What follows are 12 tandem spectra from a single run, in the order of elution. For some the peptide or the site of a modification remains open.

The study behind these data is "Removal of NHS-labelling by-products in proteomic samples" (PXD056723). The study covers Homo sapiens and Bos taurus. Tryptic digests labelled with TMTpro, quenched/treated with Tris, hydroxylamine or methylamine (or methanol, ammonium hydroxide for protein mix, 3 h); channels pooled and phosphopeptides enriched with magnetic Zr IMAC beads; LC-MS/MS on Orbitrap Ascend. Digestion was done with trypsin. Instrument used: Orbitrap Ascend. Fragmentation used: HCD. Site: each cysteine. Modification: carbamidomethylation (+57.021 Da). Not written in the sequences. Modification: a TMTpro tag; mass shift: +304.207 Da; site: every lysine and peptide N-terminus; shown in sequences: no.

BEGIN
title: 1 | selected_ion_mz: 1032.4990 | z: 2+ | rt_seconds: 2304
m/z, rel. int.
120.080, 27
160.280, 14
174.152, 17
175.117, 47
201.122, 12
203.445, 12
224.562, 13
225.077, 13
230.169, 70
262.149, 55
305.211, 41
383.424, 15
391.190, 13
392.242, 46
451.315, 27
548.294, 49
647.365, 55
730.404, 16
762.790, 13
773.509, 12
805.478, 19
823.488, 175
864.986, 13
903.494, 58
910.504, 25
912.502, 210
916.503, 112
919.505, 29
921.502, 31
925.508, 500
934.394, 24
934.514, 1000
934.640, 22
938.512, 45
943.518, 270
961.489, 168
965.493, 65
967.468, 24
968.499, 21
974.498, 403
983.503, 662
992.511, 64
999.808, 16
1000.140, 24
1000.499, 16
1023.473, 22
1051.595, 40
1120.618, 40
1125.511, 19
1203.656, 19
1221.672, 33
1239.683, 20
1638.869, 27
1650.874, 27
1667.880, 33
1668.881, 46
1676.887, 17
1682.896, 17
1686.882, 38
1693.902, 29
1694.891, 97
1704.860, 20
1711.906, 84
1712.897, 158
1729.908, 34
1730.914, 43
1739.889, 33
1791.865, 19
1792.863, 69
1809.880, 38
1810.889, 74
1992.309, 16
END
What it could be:
#1 SSS[Phospho]VTS[Phospho]IDKESR	0.50
#2 SS[Phospho]SVTS[Phospho]IDKESR	0.35
#3 SSS[Phospho]VT[Phospho]SIDKESR	0.05
#4 SS[Phospho]SVT[Phospho]SIDKESR	0.05
Interpreted peaks (first sequence): 175.12 y1; 262.15 y2; 305.21 intact tag; 391.19 y3; 392.24 b1; 548.29 b3-98; 647.37 b4-98; 805.48 y4-18; 823.49 y4; 938.51 y5; 983.50 p-98(2+); 1023.47 p-18(2+); 1051.60 y6; 1120.62 y7-98; 1221.67 y8-98; 1704.86 b10-98

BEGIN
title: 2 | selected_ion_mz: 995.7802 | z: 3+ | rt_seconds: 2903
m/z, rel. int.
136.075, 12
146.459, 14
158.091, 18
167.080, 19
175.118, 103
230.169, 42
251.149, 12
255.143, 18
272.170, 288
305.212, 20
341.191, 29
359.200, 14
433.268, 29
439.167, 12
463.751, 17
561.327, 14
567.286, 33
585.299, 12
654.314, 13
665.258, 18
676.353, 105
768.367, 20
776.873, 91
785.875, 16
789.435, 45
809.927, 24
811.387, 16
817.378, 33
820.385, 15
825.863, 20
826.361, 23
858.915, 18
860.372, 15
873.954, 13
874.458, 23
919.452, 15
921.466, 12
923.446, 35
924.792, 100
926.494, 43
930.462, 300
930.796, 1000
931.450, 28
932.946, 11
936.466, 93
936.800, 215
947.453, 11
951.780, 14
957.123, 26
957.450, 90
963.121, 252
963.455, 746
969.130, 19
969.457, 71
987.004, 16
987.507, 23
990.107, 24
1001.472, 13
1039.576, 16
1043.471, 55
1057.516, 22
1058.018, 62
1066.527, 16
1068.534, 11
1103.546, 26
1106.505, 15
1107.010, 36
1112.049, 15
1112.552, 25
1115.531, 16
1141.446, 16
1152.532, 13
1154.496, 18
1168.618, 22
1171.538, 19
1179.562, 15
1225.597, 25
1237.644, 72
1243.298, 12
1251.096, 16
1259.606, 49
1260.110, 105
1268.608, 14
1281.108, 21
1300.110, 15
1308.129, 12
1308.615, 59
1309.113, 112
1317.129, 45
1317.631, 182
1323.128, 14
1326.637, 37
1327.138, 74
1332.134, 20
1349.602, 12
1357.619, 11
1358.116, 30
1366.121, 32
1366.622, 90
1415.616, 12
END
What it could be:
#1 QQDLHLES[Phospho]PQRQPEYSPES[Phospho]PR	0.95
Share of listed intensity explained: 42%
Interpreted peaks: 136.08 Y immonium; 158.09 y1-17; 175.12 y1; 255.14 y2-17; 272.17 y2; 305.21 intact tag; 341.19 y3-98; 433.27 b1; 439.17 y3; 463.75 b5(2+); 561.33 b2; 567.29 y5-98; 654.31 y6-98; 665.26 y5; 676.35 b3; 776.87 y13-98(2+); 789.44 b4; 809.93 b11-98(2+); 817.38 y7-98; 825.86 y13(2+); 826.36 y13(2+)+i; 858.92 b11(2+); 860.37 y14-98(2+); 873.95 b12-98(2+); 874.46 b12-98(2+)+i; 926.49 b5; 963.12 p-98(3+); 963.46 p-98(3+)+i; 987.00 b14-98(2+); 987.51 b14-98(2+)+i; 990.11 p-17(3+); 1039.58 b6; 1043.47 y9-98; 1068.53 b15-98(2+); 1106.51 y18-98(2+); 1107.01 y18-98(2+)+i; 1112.05 b16-98(2+); 1112.55 b16-98(2+)+i; 1141.45 y9; 1152.53 b16-17(2+); 1168.62 b7; 1171.54 y10-98; 1237.64 b8-98

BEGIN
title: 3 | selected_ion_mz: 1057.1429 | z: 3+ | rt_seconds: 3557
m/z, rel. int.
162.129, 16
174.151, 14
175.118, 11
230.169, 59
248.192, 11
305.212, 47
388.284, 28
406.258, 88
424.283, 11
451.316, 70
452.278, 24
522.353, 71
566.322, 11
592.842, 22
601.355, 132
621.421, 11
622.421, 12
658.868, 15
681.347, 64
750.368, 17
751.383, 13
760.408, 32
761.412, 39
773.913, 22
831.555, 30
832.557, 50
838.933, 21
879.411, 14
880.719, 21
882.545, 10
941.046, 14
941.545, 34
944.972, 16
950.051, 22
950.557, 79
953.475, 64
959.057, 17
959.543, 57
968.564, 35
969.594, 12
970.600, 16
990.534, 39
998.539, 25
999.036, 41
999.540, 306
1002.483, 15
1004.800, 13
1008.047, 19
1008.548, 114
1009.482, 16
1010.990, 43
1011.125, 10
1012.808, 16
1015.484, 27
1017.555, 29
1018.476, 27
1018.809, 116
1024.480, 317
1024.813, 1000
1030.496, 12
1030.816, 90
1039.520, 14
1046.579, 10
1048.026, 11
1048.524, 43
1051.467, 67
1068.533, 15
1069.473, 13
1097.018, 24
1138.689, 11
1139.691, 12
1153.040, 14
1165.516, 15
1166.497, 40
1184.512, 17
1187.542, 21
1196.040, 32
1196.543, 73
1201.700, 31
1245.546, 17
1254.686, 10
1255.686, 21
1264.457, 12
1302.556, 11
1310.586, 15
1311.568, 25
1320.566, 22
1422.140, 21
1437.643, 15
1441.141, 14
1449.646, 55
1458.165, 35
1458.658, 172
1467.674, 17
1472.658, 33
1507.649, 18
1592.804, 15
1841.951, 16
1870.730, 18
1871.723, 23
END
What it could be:
#1 FNDS[Phospho]EGDDTEETEDYRQFRK	0.99
Share of listed intensity explained: 47%
Interpreted peaks: 305.21 intact tag; 424.28 a1; 451.32 y1; 452.28 b1; 566.32 b2; 592.84 y6-17(2+); 601.36 y6(2+); 658.87 y7(2+); 681.35 b3; 750.37 b4-98; 773.91 y9(2+); 879.41 b5-98; 882.55 y4; 944.97 y12-17(2+); 953.48 y12(2+); 1002.48 y13-17(2+); 1010.99 y13(2+); 1024.48 p-98(3+); 1024.81 p-98(3+)+i; 1051.47 p-17(3+); 1097.02 y15(2+); 1196.04 y17-98(2+); 1196.54 y17-98(2+)+i; 1201.70 y6; 1264.46 b8; 1302.56 y18(2+); 1310.59 y19-98(2+); 1870.73 b14-98; 1871.72 b14-98+i

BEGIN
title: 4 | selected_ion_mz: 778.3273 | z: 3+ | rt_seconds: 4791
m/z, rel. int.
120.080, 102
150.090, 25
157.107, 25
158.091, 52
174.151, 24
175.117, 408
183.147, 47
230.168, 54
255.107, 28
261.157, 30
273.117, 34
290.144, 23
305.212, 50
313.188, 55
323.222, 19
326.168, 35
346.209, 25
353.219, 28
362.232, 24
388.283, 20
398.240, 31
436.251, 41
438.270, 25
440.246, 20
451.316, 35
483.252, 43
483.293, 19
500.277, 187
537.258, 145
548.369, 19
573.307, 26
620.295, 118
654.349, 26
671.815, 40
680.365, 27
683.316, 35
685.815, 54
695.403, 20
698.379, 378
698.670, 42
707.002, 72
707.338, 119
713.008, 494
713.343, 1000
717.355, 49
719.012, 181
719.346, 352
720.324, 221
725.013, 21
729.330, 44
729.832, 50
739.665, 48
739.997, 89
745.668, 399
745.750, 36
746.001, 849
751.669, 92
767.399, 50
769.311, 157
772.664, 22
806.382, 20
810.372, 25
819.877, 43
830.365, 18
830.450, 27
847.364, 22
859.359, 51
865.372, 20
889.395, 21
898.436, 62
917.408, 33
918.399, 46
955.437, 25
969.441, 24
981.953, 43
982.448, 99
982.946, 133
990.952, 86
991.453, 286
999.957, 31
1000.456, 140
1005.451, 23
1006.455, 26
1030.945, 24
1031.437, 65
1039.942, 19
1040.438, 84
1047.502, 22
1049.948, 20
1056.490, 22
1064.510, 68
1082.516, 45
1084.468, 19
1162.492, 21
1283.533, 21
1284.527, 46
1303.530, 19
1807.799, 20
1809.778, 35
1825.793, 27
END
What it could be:
#1 MSCFSRPS[Phospho]MS[Phospho]PTPLDR	0.95
Share of listed intensity explained: 39%
Interpreted peaks: 120.08 F immonium; 157.11 y1-18; 158.09 y1-17; 175.12 y1; 273.12 y2-17; 290.14 y2; 305.21 intact tag; 326.17 internal-PLD; 436.25 b1; 483.25 y4-17; 500.28 y4; 537.26 b6(2+); 620.30 b8-98(2+); 680.37 y6-18; 683.32 b3; 685.82 b9-98(2+); 698.38 y6; 745.67 p-98(3+); 746.00 p-98(3+)+i; 767.40 y7-98; 769.31 b10-98(2+); 847.36 y7-18; 865.37 y7; 898.44 y8-98; 917.41 b5; 1030.95 b15-98(2+); 1056.49 b6-17; 1162.49 y10-98

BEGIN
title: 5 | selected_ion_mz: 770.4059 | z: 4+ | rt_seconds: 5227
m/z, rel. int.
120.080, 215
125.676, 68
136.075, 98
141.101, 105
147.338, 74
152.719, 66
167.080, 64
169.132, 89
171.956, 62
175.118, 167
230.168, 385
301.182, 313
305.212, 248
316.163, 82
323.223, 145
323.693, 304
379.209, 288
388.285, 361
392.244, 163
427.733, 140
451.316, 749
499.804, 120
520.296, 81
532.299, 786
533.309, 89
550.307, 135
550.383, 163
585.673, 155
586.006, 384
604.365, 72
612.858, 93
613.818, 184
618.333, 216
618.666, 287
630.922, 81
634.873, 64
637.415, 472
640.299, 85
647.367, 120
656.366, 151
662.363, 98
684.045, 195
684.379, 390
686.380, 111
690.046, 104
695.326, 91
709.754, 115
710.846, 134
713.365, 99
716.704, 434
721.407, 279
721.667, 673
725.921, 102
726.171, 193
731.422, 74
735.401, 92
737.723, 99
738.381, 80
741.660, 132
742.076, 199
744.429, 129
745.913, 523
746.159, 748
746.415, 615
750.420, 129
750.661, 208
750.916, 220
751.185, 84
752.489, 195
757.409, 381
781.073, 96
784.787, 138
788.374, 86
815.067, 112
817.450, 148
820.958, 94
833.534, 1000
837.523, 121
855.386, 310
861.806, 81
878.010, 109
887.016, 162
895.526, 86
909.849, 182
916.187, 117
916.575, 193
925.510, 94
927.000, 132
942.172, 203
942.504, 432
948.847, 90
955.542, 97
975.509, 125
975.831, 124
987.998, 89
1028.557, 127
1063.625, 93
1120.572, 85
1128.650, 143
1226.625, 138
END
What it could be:
#1 SAS[Phospho]PQPAFHLKPDT[Phospho]PVSVK	0.99
Share of listed intensity explained: 43%
Interpreted peaks: 120.08 F immonium; 305.21 intact tag; 316.16 internal-PAF; 392.24 b1; 451.32 y1; 532.30 b3-98; 550.38 y2; 613.82 y8(2+); 618.33 b11(3+); 618.67 b11(3+)+i; 637.42 y3; 710.85 b10(2+); 742.08 y14(3+); 745.91 p-98(4+); 746.16 p-98(4+)+i; 746.42 p-98(4+)+2i; 757.41 b5-98; 820.96 y9-18(2+); 833.53 y5; 837.52 y10-98(2+); 855.39 b5; 878.01 b11-98(2+); 916.58 y6-98; 927.00 b11(2+); 1063.63 y14-98(2+); 1128.65 y8-98; 1226.63 y8

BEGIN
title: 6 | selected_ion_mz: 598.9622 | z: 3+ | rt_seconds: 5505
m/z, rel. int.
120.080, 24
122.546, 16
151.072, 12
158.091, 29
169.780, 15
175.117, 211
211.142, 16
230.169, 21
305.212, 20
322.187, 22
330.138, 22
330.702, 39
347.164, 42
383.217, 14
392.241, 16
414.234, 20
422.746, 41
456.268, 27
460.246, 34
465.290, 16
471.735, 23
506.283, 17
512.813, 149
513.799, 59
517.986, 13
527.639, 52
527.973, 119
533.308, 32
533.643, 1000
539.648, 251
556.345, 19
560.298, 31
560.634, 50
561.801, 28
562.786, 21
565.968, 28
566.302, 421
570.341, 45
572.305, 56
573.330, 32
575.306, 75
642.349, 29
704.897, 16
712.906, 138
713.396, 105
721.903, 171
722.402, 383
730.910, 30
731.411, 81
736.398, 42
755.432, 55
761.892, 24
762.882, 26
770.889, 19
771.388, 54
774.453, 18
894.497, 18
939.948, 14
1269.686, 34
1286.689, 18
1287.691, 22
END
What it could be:
#1 SNS[Phospho]LRLS[Phospho]LIGDR	0.98
Share of listed intensity explained: 29%
Interpreted peaks: 158.09 y1-17; 175.12 y1; 305.21 intact tag; 330.14 y3-17; 347.16 y3; 392.24 b1; 422.75 b5-98(2+); 456.27 y8-98(2+); 460.25 y4; 471.74 b5(2+); 506.28 b2; 512.81 y9-98(2+); 561.80 y9(2+); 562.79 b7-98(2+); 566.30 p-98(3+); 573.33 y5; 575.31 b3-98; 642.35 y6-98; 755.43 y7-98; 761.89 b11-98(2+)

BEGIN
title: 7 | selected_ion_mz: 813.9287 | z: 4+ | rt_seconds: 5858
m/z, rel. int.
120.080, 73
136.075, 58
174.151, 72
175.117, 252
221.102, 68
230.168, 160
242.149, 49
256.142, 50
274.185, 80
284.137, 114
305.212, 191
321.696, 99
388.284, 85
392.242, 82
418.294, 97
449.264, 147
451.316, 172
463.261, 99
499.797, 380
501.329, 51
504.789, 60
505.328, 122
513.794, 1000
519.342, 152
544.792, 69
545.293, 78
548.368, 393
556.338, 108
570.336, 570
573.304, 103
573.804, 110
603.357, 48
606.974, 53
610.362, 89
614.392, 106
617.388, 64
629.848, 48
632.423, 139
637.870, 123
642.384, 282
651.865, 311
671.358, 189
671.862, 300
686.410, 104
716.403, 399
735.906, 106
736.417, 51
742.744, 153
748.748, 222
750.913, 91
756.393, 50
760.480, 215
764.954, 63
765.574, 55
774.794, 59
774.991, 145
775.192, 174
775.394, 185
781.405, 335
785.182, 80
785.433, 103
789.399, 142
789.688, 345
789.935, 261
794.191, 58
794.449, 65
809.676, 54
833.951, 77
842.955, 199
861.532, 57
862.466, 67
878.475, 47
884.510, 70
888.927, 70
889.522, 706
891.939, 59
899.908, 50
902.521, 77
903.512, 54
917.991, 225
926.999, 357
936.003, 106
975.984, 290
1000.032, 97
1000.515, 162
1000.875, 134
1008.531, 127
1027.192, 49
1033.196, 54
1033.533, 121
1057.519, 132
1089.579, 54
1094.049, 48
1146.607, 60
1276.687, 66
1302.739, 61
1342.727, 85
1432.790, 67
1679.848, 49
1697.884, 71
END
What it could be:
#1 LTIQEHLYPAPSS[Phospho]PEKEQLLDR	0.98
Share of listed intensity explained: 41%
Interpreted peaks: 136.08 Y immonium; 175.12 y1; 242.15 internal-IQ; 305.21 intact tag; 418.29 b1; 501.33 b2-18; 504.79 b6-18(2+); 513.79 b6(2+); 519.34 b2; 570.34 b7(2+); 603.36 y7(2+); 632.42 b3; 651.87 b8(2+); 716.40 y9(2+); 735.91 b10(2+); 750.91 y10-98(2+); 760.48 b4; 809.68 p-17(4+); 842.96 y12-98(2+); 861.53 a5; 862.47 b13-98(2+); 878.48 y13-98(2+); 889.52 b5; 891.94 y12(2+); 927.00 y14-98(2+); 975.98 y14(2+); 1008.53 y15-98(2+); 1057.52 y15(2+)

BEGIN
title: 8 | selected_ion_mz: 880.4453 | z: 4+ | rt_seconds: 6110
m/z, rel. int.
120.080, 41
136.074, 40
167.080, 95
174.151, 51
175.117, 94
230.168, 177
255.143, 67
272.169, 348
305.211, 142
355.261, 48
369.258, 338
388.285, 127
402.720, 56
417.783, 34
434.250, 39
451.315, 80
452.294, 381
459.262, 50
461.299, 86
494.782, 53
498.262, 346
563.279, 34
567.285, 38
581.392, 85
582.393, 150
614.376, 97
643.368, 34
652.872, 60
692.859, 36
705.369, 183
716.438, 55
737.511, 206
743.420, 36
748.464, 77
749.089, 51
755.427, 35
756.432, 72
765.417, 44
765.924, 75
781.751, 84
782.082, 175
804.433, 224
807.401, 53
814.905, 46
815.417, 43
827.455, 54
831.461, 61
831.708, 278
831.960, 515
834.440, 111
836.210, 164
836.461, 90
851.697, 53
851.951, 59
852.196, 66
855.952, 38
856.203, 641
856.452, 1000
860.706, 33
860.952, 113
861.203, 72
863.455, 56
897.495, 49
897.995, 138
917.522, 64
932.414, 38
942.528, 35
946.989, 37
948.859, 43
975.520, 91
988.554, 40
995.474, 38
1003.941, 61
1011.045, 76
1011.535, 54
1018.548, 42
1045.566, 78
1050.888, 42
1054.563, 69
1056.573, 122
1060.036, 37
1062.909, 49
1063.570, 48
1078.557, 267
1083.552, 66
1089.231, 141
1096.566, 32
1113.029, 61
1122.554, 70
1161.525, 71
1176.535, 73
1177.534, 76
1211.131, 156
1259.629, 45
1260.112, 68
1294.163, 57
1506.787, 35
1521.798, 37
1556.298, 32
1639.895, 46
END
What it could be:
#1 KPS[Phospho]PSESPEPWKPFPAVS[Phospho]PEPR	0.55
#2 KPSPSES[Phospho]PEPWKPFPAVS[Phospho]PEPR	0.25
#3 KPSPS[Phospho]ESPEPWKPFPAVS[Phospho]PEPR	0.05
Interpreted peaks (first sequence): 120.08 F immonium; 175.12 y1; 255.14 y2-17; 272.17 y2; 305.21 intact tag; 369.26 b1(2+); 417.78 b2(2+); 452.29 b3-98(2+); 498.26 y4; 567.29 y5-98; 716.44 internal-PWK; 737.51 b1; 765.42 b9-98(2+); 765.92 b9-98(2+)+i; 781.75 b12(3+); 782.08 b12(3+)+i; 834.44 y8-98; 855.95 p-98(4+); 897.50 y13-98(2+); 932.41 y8; 942.53 internal-PEPWK; 1078.56 y10-98; 1176.54 y10; 1177.53 y10+i

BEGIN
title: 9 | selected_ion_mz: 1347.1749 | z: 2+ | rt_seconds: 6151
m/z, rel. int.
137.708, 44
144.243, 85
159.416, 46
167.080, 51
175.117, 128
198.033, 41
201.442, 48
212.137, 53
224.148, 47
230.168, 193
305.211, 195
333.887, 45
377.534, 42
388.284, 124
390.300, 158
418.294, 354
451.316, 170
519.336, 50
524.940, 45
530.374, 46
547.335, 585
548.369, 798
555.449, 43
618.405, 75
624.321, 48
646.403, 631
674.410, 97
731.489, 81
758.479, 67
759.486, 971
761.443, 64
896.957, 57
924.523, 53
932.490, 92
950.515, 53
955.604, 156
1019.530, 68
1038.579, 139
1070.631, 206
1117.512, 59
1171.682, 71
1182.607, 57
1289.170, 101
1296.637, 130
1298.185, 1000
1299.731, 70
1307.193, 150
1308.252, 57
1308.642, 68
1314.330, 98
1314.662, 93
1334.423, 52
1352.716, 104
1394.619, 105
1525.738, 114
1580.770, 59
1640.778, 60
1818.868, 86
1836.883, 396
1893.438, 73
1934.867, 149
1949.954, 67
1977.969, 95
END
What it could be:
#1 IEVLPVDTGAGGYSGNSGS[Phospho]PK	0.95
Share of listed intensity explained: 73%
Interpreted peaks: 305.21 intact tag; 390.30 a1; 418.29 b1; 451.32 y1; 519.34 a2; 547.34 b2; 548.37 y2; 618.41 a3; 646.40 b3; 674.41 y4-98; 731.49 a4; 759.49 b4; 761.44 y5-98; 955.60 b6; 1019.53 y8-98; 1070.63 b7; 1117.51 y8; 1171.68 b8; 1182.61 y9-98; 1296.64 y11-98; 1298.19 p-98(2+); 1299.73 b10; 1394.62 y11; 1525.74 y14-98; 1640.78 y15-98; 1836.88 y17-98; 1934.87 y17; 1949.95 y18-98

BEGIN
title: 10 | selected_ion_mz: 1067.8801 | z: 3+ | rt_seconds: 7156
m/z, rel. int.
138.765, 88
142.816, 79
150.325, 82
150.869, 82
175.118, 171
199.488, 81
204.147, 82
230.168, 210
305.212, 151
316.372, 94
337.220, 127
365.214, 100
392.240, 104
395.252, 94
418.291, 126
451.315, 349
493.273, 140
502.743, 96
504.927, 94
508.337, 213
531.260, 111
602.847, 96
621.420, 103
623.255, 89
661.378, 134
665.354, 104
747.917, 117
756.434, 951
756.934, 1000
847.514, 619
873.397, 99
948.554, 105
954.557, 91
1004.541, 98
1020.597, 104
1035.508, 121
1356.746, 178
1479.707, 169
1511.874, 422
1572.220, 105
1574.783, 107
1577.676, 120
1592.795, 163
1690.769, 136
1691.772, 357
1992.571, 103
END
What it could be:
#1 SSS[Phospho]LNSTDSGSGLLPPGLQATPELGK	0.45
#2 SS[Phospho]SLNSTDSGSGLLPPGLQATPELGK	0.35
Interpreted peaks (first sequence): 305.21 intact tag; 365.21 internal-LPPG; 392.24 b1; 451.32 y1; 493.27 internal-PPGLQ; 508.34 y2; 621.42 y3; 661.38 b4-98; 747.92 y12-17(2+); 756.43 y12(2+); 756.93 y12(2+)+i; 847.51 y5; 873.40 b5; 948.55 y6; 1479.71 b13-98; 1511.87 y12; 1577.68 b13; 1592.80 b14-98; 1690.77 b14

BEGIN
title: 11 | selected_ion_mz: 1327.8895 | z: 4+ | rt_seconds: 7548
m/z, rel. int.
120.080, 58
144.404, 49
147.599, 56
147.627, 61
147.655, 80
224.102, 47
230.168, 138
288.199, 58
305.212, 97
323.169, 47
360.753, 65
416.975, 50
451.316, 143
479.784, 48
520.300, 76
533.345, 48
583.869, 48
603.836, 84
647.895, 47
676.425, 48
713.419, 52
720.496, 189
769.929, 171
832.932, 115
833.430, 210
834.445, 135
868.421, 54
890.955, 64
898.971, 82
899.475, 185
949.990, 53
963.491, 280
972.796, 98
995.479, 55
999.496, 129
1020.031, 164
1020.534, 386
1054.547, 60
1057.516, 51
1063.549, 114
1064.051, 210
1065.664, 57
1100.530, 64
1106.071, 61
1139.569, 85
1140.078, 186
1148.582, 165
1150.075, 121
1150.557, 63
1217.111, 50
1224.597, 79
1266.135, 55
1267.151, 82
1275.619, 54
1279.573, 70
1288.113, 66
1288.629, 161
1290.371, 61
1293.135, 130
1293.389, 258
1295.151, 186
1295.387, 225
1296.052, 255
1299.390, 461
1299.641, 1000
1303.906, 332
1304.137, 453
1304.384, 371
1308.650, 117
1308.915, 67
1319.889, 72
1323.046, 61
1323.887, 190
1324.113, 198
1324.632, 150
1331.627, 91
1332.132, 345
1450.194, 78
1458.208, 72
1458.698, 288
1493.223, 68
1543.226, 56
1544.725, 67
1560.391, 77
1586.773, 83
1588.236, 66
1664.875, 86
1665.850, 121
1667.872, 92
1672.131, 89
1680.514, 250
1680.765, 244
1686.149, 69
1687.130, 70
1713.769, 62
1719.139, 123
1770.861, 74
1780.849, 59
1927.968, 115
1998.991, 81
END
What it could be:
#1 SQLKTQEDEEEISTS[Phospho]PGVSEFVSDAFDACNLNQEDLRK	0.90
Share of listed intensity explained: 26%
Interpreted peaks: 120.08 F immonium; 305.21 intact tag; 360.75 y3(2+); 451.32 y1; 520.30 b2; 533.35 b4(2+); 583.87 b5(2+); 603.84 y7(2+); 647.90 b6(2+); 720.50 y3; 769.93 b8(2+); 832.93 y11(2+); 833.43 y11(2+)+i; 834.45 b9(2+); 898.97 b10(2+); 963.49 b11(2+); 999.50 y14(2+); 1020.03 b12(2+); 1020.53 b12(2+)+i; 1054.55 b13-18(2+); 1063.55 b13(2+); 1064.05 b13(2+)+i; 1100.53 y16(2+); 1148.58 b15-98(2+); 1288.11 y19(2+); 1331.63 y20(2+); 1458.21 y23(2+); 1543.23 y25-98(2+)

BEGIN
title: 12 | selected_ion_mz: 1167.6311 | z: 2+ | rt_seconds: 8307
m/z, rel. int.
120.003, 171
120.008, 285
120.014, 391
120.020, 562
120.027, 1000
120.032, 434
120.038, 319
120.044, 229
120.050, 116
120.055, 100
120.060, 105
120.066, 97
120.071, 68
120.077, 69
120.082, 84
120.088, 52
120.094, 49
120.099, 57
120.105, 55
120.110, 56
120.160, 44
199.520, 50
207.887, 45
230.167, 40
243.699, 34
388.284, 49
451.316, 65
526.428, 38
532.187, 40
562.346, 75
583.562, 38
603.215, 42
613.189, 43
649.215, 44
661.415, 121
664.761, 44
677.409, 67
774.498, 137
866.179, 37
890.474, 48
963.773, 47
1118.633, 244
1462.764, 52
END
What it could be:
#1 SLGVLPFTLNSGS[Phospho]PEK	0.55
#2 SLGVLPFTLNS[Phospho]GSPEK	0.35
Interpreted peaks (first sequence): 451.32 y1; 562.35 b3; 661.42 b4; 677.41 y3; 774.50 b5; 1118.63 p-98(2+); 1462.76 y11-98